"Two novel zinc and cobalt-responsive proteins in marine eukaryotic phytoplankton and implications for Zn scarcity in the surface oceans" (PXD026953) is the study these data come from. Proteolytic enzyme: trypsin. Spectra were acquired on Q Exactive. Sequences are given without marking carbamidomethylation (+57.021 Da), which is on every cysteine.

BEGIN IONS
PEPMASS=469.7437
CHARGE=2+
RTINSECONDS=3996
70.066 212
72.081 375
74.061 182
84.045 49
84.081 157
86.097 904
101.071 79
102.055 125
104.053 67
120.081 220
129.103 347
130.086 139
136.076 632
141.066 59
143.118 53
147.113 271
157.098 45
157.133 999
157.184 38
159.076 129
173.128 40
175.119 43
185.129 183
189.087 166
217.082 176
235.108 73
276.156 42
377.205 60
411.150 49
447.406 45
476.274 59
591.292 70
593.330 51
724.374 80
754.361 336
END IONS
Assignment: AIYDVTEK, confident
Modifications: none
Molecular formula: C42H67N9O15
Monoisotopic mass: 937.4757 Da
Matched intensity: 75%
Cleavages seen: 6 of 7
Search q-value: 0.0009
Protein match: Aspartate aminotransferase (AAT1_2, B5YN39)
Position in protein: 408-415
Precursor neutral mass: 937.473 Da
Order taken from the database: A1-I2
Labelled peaks: 157.13: a2; 86.10: immonium L/I; 136.08: immonium Y; 72.08: immonium V; 129.10: y1-18; 754.36: y6; 147.11: y1; 185.13: b2; 74.06: immonium T; 84.08: immonium K-17; 130.09: y1-17; 102.06: immonium E; 591.29: y5; 377.21: y3; 476.27: y4; 84.05: immonium E-18; 276.16: y2